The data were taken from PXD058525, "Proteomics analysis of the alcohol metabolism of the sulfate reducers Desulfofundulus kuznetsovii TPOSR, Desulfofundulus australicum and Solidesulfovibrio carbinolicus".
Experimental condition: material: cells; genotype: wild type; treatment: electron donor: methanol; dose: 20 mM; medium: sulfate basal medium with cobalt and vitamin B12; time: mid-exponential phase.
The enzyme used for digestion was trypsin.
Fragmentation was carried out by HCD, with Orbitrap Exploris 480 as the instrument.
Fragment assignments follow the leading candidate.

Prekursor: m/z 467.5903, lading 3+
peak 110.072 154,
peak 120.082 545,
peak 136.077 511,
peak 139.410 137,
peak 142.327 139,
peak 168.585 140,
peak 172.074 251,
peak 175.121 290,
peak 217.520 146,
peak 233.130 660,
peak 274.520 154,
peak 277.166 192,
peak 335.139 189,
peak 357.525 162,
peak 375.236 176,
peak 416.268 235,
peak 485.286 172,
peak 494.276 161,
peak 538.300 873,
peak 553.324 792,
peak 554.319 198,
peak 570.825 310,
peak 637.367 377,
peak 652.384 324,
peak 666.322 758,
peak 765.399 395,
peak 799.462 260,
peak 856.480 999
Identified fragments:
- 175.121: y1 +R
- 416.268: y3 +LQ
- 553.324: y4 +H
- 277.166: y4^2
- 652.384: y5 +V
- 799.462: y6 +F
- 856.480: y7 +G
- 485.286: y8^2 +I
- 570.825: y10^2 +GN
- 233.130: a2
- 172.074: int GN
- 335.139: int YGN
- 110.072: Imm-H
- 120.082: Imm-F
- 136.077: Imm-Y
Leading candidate: PYGNIGFVHLQR - 0.99
Modified residues: none
Formula: C65H97N19O16
Theoretical neutral mass: 1399.7361 Da
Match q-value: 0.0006
Termini: one end was not made by the enzyme
Order taken from the database: P1-Y2, G3-N4, L10-Q11